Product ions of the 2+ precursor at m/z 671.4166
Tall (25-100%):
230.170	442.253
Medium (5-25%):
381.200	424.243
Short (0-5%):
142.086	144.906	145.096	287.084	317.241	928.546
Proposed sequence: [+229.1629]-DPLK[+229.1629]TPGR (about even); or [+229.1629]-PDLK[+229.1629]TPGR (less likely)
These differ by one swap of neighbours.
Observed mass: 1340.819 Da
Assigned peaks (top candidate):
- 442.25: b2
- 424.24: b2-H2O
- 230.17: intact tag

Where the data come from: The biological material was derived from Homo sapiens. The digest was prepared with trypsin.